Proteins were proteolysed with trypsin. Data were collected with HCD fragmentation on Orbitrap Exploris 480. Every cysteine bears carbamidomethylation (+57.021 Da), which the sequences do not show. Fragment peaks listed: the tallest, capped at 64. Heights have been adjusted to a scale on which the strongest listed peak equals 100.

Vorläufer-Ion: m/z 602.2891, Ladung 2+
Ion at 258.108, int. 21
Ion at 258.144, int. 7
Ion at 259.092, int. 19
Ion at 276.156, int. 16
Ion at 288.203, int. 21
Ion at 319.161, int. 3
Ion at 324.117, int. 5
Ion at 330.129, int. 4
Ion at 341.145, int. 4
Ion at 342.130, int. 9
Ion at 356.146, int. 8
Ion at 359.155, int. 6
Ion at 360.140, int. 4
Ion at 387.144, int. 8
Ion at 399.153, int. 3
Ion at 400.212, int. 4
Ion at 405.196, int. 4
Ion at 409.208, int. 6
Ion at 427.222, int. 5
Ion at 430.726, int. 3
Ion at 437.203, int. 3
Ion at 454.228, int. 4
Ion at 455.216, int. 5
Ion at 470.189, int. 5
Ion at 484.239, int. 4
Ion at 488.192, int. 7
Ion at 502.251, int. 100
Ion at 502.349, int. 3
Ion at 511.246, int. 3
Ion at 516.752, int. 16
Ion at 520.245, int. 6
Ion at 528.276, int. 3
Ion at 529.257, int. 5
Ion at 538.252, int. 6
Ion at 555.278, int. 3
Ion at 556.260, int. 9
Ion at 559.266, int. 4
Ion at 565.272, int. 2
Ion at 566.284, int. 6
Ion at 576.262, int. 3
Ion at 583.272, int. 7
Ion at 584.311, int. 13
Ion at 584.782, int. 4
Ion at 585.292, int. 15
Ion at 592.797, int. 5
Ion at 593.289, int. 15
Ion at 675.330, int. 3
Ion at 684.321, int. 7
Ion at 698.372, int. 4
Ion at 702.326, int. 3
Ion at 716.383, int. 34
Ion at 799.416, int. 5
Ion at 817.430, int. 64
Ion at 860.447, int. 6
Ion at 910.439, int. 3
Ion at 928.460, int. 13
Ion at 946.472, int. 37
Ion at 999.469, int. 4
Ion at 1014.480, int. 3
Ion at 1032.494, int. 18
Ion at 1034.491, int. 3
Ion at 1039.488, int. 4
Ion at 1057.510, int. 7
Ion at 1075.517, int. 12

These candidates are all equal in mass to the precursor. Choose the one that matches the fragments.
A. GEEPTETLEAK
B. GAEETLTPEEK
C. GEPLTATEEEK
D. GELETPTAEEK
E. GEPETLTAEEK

B

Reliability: very strong
Marked peaks: b3 (258.11), y2-H2O (258.14), internal EE (259.09), y2 (276.16), internal AEE (330.13), internal EET-H2O (342.13), internal PEE (356.15), a4 (359.16), internal EET (360.14), b4 (387.14), y7-H2O(2+) (400.21), y3 (405.20), b5-H2O (470.19), y4-H2O (484.24), b5 (488.19), y4 (502.25), y9-H2O(2+) (529.26), y9(2+) (538.25), y10-NH3(2+) (565.27), b6-H2O (583.27), y5-H2O (585.29), parent-H2O(2+) (593.29), b7-H2O (684.32), y6-H2O (698.37), b7 (702.33), y6 (716.38), y7-H2O (799.42), y7 (817.43), y8-H2O (928.46), y8 (946.47), y9-H2O (1057.51), y9 (1075.52)